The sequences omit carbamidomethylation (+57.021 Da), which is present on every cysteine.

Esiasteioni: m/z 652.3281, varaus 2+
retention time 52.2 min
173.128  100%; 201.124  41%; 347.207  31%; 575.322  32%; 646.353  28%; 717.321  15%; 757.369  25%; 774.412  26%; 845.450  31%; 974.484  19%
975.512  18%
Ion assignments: 173.128 -> a2+ | 201.124 -> b2+ | 347.207 -> y3+ | 575.322 -> y5+ | 646.353 -> y6+ | 774.412 -> y7+ | 845.450 -> y8+ | 974.484 -> y9+
Interpretation: SLEEAQALDATR - 99%
Calculated mass: 1302.6416 Da
Precursor mass error: +0.1 ppm
Explained intensity: 84%
Bonds covered: 7 of 11
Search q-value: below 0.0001
Protein match: 3-dehydroquinate dehydratase (aroD, Q04JX0)
Residues: 11-22
Order taken from the database: S1-L2, L8-D9, A10-R12

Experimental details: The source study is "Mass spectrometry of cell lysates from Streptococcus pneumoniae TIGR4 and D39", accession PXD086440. Species in the dataset: Streptococcus pneumoniae TIGR4 and Streptococcus pneumoniae D39. The sample: strain: D39; genotype: wild type; material: cell lysate; extract: size-exclusion fractions 4-5, >10 kDa, SDS-PAGE band. Digestion protease: trypsin. MS used: Q Exactive HF.